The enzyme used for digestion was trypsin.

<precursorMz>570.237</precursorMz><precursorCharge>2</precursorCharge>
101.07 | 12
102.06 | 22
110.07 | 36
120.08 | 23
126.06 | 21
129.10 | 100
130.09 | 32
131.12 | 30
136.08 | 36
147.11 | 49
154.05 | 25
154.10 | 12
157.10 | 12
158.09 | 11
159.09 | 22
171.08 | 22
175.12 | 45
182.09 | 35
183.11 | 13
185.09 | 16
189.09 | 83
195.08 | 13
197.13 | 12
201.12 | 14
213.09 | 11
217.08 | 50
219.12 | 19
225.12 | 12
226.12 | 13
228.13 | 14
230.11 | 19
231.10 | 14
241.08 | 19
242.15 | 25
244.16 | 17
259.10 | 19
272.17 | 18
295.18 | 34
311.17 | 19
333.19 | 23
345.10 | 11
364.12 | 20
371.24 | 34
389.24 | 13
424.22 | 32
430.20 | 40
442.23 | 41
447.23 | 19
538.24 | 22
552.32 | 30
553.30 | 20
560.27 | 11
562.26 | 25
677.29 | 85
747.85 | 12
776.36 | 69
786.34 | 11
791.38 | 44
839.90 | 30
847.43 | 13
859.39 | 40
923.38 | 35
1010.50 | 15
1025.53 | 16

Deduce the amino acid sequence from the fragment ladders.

Taking the precursor at m/z 570.237 with its charge of 2+, we get a neutral mass of 1138.459 Da.

From a start of water plus a proton (19.018), the y ions read from the C-terminal end:
y1 147.11: +128.09 = K
y2 333.19: +186.08 = W
y3 447.23: +114.04 = N
y4 562.26: +115.03 = D
y5 677.29: +115.03 = D
y6 776.36: +99.07 = V
y7 923.38: +147.02 = M(+15.99)
Step from the final y ion to the whole peptide (MH+): 216.09 = possibly D + T, or E + S

b ions: N-terminus first, starting mass one proton (1.007):
b2 217.08: +216.07 = possibly D + T, or E + S
b3 364.12: +147.04 = M(+15.99)

Together the steps give <216.07>M[Oxidation]VDDNWK, with each open stretch written as its mass.

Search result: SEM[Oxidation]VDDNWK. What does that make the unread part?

SE accounts for the 216.07 gap (calc. 216.075).
The peptide's calculated mass is 1138.460 Da.

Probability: 99%
Explained peaks:
147.11  y1
333.19  y2
447.23  y3
562.26  y4
677.29  y5
776.36  y6
923.38  y7
217.08  b2
364.12  b3
129.10  y1-H2O
130.09  y1-NH3
859.39  y7-CH4SO
189.09  a2
538.24  precursor-CH4SO++
345.10  int DDN
102.06  E immonium
159.09  W immonium